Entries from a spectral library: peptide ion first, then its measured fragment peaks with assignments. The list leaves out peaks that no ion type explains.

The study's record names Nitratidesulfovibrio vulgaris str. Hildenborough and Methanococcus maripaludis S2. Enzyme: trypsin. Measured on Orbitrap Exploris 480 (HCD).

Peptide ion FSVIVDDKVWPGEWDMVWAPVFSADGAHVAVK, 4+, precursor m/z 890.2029
mz:104.053 ab:7 ann:immonium M
mz:120.081 ab:43 ann:immonium F
mz:129.103 ab:24 ann:y1-H2O
mz:130.086 ab:5 ann:y1-NH3
mz:147.114 ab:11 ann:y1
mz:159.092 ab:64 ann:immonium W
mz:169.134 ab:22 ann:PV-CO internal
mz:185.165 ab:11 ann:VI-CO internal
mz:197.130 ab:18 ann:PV internal
mz:207.114 ab:22 ann:a2
mz:213.161 ab:10 ann:VI internal
mz:217.099 ab:15 ann:b2-H2O
mz:235.109 ab:25 ann:b2
mz:246.182 ab:6 ann:y2
mz:258.126 ab:8 ann:WA internal
mz:284.125 ab:14 ann:PGE internal
mz:286.155 ab:7 ann:VW internal
mz:302.114 ab:6 ann:WD internal
mz:316.167 ab:58 ann:b3-H2O
mz:317.219 ab:10 ann:y3
mz:334.178 ab:25 ann:b3
mz:344.199 ab:8 ann:PVF internal
mz:419.266 ab:13 ann:a4
mz:447.262 ab:15 ann:b4
mz:458.224 ab:6 ann:VDDK internal
mz:532.224 ab:7 ann:WDMV internal
mz:551.291 ab:14 ann:y11^2
mz:585.231 ab:35 ann:PGEWD internal
mz:617.299 ab:6 ann:PVFSAD internal
mz:649.352 ab:100 ann:y13^2
mz:681.413 ab:17 ann:y7
mz:684.871 ab:31 ann:y14^2
mz:716.270 ab:9 ann:PGEWDM internal
mz:777.912 ab:21 ann:y15^2
mz:790.393 ab:6 ann:y22^3
mz:796.437 ab:20 ann:y8
mz:827.440 ab:7 ann:y16^2
mz:867.472 ab:20 ann:y9
mz:887.440 ab:13 ann:b15^2
mz:954.507 ab:39 ann:y10
mz:985.528 ab:7 ann:b9-H2O
mz:1003.553 ab:27 ann:b9
mz:1101.573 ab:50 ann:y11
mz:1185.070 ab:8 ann:y22^2
mz:1189.627 ab:40 ann:b10
mz:1200.638 ab:13 ann:y12
mz:1297.696 ab:93 ann:y13
mz:1368.729 ab:21 ann:y14
mz:1440.688 ab:6 ann:y26-NH3^2
mz:1472.731 ab:7 ann:b13
mz:1554.818 ab:12 ann:y15
Assignment confidence: near certain

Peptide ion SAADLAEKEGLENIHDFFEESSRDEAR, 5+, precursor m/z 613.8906
mz:102.055 ab:3 ann:immonium E
mz:110.072 ab:8 ann:immonium H
mz:120.081 ab:4 ann:immonium F
mz:131.082 ab:100 ann:a2
mz:159.077 ab:60 ann:b2
mz:230.112 ab:4 ann:b3
mz:246.157 ab:12 ann:y2
mz:258.109 ab:4 ann:AAD internal
mz:300.157 ab:10 ann:ADL internal
mz:345.141 ab:5 ann:b4
mz:371.193 ab:4 ann:AADL internal
mz:375.200 ab:4 ann:y3
mz:410.700 ab:7 ann:y7^2
mz:458.220 ab:4 ann:b5
mz:475.222 ab:9 ann:y8^2
mz:539.736 ab:3 ann:y9^2
mz:542.239 ab:17 ann:y13^3
mz:610.287 ab:3 ann:precursor-H2O^5
mz:617.942 ab:5 ann:y15^3
mz:660.962 ab:8 ann:y16^3
mz:686.811 ab:14 ann:y11^2
mz:698.652 ab:2 ann:y17^3
mz:717.666 ab:13 ann:y18^3
mz:717.999 ab:20 ann:y18^3 isotope
mz:744.325 ab:34 ann:y12^2
mz:760.683 ab:10 ann:y19^3
mz:761.013 ab:19 ann:y19^3 isotope
mz:803.383 ab:15 ann:y20^3
mz:812.854 ab:35 ann:y13^2
mz:869.406 ab:5 ann:y14^2
mz:870.072 ab:7 ann:y22^3
mz:870.406 ab:20 ann:y22^3 isotope
mz:907.769 ab:3 ann:y23^3
mz:926.421 ab:9 ann:y15^2
mz:990.945 ab:3 ann:y16^2
mz:1075.994 ab:6 ann:y18^2
mz:1140.513 ab:5 ann:y19^2
Assignment confidence: near certain

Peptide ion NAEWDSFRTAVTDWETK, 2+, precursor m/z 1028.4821
mz:102.055 ab:9 ann:immonium E
mz:120.081 ab:9 ann:immonium F
mz:129.103 ab:36 ann:y1-H2O
mz:130.086 ab:13 ann:y1-NH3
mz:147.113 ab:31 ann:y1
mz:158.093 ab:15 ann:a2
mz:159.092 ab:38 ann:immonium W
mz:169.061 ab:5 ann:b2-NH3
mz:186.088 ab:36 ann:b2
mz:230.151 ab:15 ann:y2-H2O
mz:248.161 ab:100 ann:y2
mz:315.131 ab:29 ann:b3
mz:359.194 ab:23 ann:y3-H2O
mz:377.205 ab:20 ann:y3
mz:403.162 ab:4 ann:TDW internal
mz:417.179 ab:4 ann:WET internal
mz:431.158 ab:7 ann:EWD internal
mz:532.205 ab:6 ann:TDWE internal
mz:545.273 ab:5 ann:y4-H2O
mz:563.285 ab:67 ann:y4
mz:616.238 ab:8 ann:b5
mz:678.312 ab:14 ann:y5
mz:720.856 ab:7 ann:y12^2
mz:779.362 ab:24 ann:y6
mz:871.424 ab:5 ann:y14^2
mz:878.435 ab:12 ann:y7
mz:927.438 ab:4 ann:y15-NH3^2
mz:949.469 ab:4 ann:y8
mz:950.470 ab:5 ann:y8 isotope
mz:1006.454 ab:5 ann:b8
mz:1019.980 ab:47 ann:precursor-NH3^2
mz:1020.473 ab:89 ann:precursor-NH3^2 isotope
mz:1107.506 ab:6 ann:b9
mz:1178.524 ab:8 ann:b10
mz:1249.602 ab:5 ann:a11
mz:1260.572 ab:4 ann:b11-NH3
mz:1277.599 ab:19 ann:b11
mz:1361.634 ab:3 ann:b12-NH3
mz:1378.663 ab:6 ann:b12
mz:1440.711 ab:6 ann:y12
mz:1476.665 ab:5 ann:b13-NH3
mz:1493.673 ab:27 ann:b13
mz:1808.804 ab:4 ann:b15
Assignment confidence: near certain

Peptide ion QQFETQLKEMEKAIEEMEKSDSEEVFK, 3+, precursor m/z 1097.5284
mz:101.071 ab:3 ann:a1
mz:120.081 ab:11 ann:immonium F
mz:129.103 ab:15 ann:y1-H2O
mz:130.087 ab:4 ann:y1-NH3
mz:147.113 ab:9 ann:y1
mz:239.115 ab:5 ann:b2-H2O
mz:240.099 ab:8 ann:b2-NH3
mz:257.125 ab:14 ann:b2
mz:277.119 ab:4 ann:FE internal
mz:294.183 ab:22 ann:y2
mz:387.168 ab:8 ann:b3-NH3
mz:393.251 ab:7 ann:y3
mz:404.194 ab:4 ann:b3
mz:515.227 ab:3 ann:b4-H2O
mz:516.213 ab:4 ann:b4-NH3
mz:522.294 ab:5 ann:y4
mz:533.239 ab:3 ann:b4
mz:617.258 ab:4 ann:b5-NH3
mz:738.370 ab:8 ann:y6
mz:752.372 ab:3 ann:b12-NH3^2
mz:787.391 ab:3 ann:b13-H2O^2
mz:787.888 ab:7 ann:b13-NH3^2
mz:844.432 ab:6 ann:b14-NH3^2
mz:858.405 ab:4 ann:b7-NH3
mz:875.433 ab:3 ann:b7
mz:885.919 ab:3 ann:y15^2
mz:886.415 ab:4 ann:y15^2 isotope
mz:908.949 ab:3 ann:b15-NH3^2
mz:940.429 ab:12 ann:y8
mz:973.482 ab:5 ann:b16-NH3^2
mz:1068.526 ab:9 ann:y9
mz:1091.860 ab:100 ann:precursor-NH3^3
mz:1103.522 ab:4 ann:b18-NH3^2
mz:1144.526 ab:4 ann:y19^2
mz:1145.029 ab:8 ann:y19^2 isotope
mz:1197.573 ab:6 ann:y10
mz:1208.571 ab:6 ann:y20^2
mz:1209.078 ab:11 ann:y20^2 isotope
mz:1265.105 ab:3 ann:y21^2
mz:1328.615 ab:5 ann:y11
mz:1375.626 ab:3 ann:b11-NH3
mz:1441.153 ab:3 ann:b24-NH3^2
mz:1441.652 ab:7 ann:b24-NH3^2 isotope
mz:1457.657 ab:4 ann:y12
mz:1458.652 ab:4 ann:y12 isotope
mz:1490.693 ab:4 ann:b25-NH3^2
mz:1491.189 ab:9 ann:b25-NH3^2 isotope
mz:1517.730 ab:3 ann:y25^2
mz:1573.757 ab:3 ann:b13-H2O
mz:1586.710 ab:4 ann:y13
Assignment confidence: near certain

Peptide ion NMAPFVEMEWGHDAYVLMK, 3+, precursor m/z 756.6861
mz:104.053 ab:16 ann:immonium M
mz:110.072 ab:5 ann:immonium H
mz:120.081 ab:13 ann:immonium F
mz:129.103 ab:21 ann:y1-H2O
mz:130.087 ab:8 ann:y1-NH3
mz:136.076 ab:20 ann:immonium Y
mz:141.103 ab:5 ann:AP-CO internal
mz:147.113 ab:16 ann:y1
mz:169.099 ab:7 ann:AP internal
mz:201.124 ab:9 ann:VE-CO internal
mz:217.135 ab:25 ann:PF-CO internal
mz:218.097 ab:54 ann:a2
mz:229.065 ab:18 ann:b2-NH3
mz:229.120 ab:4 ann:VE internal
mz:235.145 ab:23 ann:YV-CO internal
mz:245.129 ab:33 ann:PF internal
mz:246.092 ab:100 ann:b2
mz:260.143 ab:3 ann:y2-H2O
mz:263.140 ab:11 ann:YV internal
mz:278.154 ab:24 ann:y2
mz:299.119 ab:4 ann:b3-H2O
mz:300.102 ab:20 ann:b3-NH3
mz:316.165 ab:7 ann:APF internal
mz:317.129 ab:58 ann:b3
mz:344.199 ab:16 ann:PFV internal
mz:391.239 ab:21 ann:y3
mz:415.237 ab:3 ann:APFV internal
mz:473.243 ab:19 ann:PFVE internal
mz:490.309 ab:8 ann:y4
mz:604.286 ab:7 ann:PFVEM internal
mz:610.305 ab:5 ann:y10^2
mz:643.289 ab:4 ann:b6-NH3
mz:651.310 ab:16 ann:y16^3
mz:653.371 ab:5 ann:y5
mz:724.410 ab:9 ann:y6
mz:740.344 ab:9 ann:y12^2
mz:795.862 ab:4 ann:y13-H2O^2
mz:804.865 ab:14 ann:y13^2
mz:839.438 ab:9 ann:y7
mz:854.401 ab:24 ann:y14^2
mz:919.414 ab:5 ann:y15-NH3^2
mz:927.933 ab:15 ann:y15^2
mz:967.463 ab:3 ann:y16-H2O^2
mz:976.468 ab:56 ann:y16^2
mz:1011.981 ab:14 ann:y17^2
mz:1033.520 ab:28 ann:y9
mz:1219.594 ab:23 ann:y10
mz:1348.644 ab:12 ann:y11
mz:1479.686 ab:11 ann:y12
Assignment confidence: near certain